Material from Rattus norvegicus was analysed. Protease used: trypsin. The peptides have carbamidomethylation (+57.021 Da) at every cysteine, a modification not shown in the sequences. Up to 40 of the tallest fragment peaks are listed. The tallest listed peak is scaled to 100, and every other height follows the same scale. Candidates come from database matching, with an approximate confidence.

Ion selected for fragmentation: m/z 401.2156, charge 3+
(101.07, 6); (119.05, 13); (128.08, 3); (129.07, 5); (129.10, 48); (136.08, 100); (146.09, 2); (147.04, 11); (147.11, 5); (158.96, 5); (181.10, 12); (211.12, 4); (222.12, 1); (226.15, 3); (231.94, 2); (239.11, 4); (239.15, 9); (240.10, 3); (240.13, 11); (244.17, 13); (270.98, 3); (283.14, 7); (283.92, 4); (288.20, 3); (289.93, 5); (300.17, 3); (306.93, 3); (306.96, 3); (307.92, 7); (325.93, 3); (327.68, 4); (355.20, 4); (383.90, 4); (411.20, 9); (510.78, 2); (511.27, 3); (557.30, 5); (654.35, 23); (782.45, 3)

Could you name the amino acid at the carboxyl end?
The residue is lysine (K).

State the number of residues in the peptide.
Its length is 10 residues.

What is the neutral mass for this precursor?
1200.625 Da; that is (m/z − 1.00728) times 3.

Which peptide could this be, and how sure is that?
{"YQQKPGQQPK": "99%"}

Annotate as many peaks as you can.
imm(Q) 101.07, y1-H2O 129.10, imm(Y) 136.08, y1 147.11, y2-H2O 226.15, y2 244.17, internal PGQ 283.14, y6++ 327.68, y3-NH3 355.20, internal PGQQ 411.20, y9-NH3++ 511.27, y5 557.30, y6 654.35, y7 782.45

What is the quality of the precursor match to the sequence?
Theoretical m/z 401.2157; mass error -0.1 ppm.

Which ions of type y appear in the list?
y1, y2, y5, y6 and y7.

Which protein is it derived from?
Immunoglobulin kappa variable 2-112 like 2 (Igkv2-112l2, M0RCN6), residues 47 to 56 (shared; other genes: 5).